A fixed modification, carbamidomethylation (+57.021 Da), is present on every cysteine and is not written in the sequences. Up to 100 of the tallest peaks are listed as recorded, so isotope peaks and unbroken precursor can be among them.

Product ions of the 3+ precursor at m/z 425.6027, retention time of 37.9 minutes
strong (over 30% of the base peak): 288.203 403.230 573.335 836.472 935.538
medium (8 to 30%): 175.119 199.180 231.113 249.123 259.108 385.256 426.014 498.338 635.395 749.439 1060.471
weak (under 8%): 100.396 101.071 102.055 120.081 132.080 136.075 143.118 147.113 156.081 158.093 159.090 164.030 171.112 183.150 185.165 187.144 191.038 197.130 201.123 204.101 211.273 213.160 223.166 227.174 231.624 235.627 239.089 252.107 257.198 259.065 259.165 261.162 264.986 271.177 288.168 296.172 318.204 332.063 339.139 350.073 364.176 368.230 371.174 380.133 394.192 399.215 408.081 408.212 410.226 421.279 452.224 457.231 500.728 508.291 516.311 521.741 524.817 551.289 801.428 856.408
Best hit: LIIVSNHLPLR
Est. probability: 99%
Modifications: none; Formula: C59H103N17O14; Calculated mass: 1273.7870 Da; Bond coverage: 9 of 10; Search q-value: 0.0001; Protein's organism: Chlamydomonas reinhardtii
Identified fragments:
836.472 y(7)
935.538 y(8)
288.203 y(2)
635.395 y(5)
385.256 y(3)
498.338 y(4)
199.180 a(2)
175.119 y(1)
749.439 y(6)
524.817 y(9)^2
185.165 internal IV-CO
227.174 b(2)
410.226 y(7)-NH3^2
318.204 y(5)^2
452.224 internal SNHL
339.139 internal SNH
271.177 y(2)-NH3
368.230 y(3)-NH3
213.160 internal IV
158.093 y(1)-NH3
252.107 internal NH

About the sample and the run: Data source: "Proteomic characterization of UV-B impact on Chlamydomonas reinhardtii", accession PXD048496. The sample under study is from Chlamydomonas reinhardtii. The sample: material: cells, membrane-enriched pellet; treatment: control (UV-B blocked); time: 16 h; medium: High Salt Medium. Cleaved with trypsin. Which instrument? Q Exactive HF.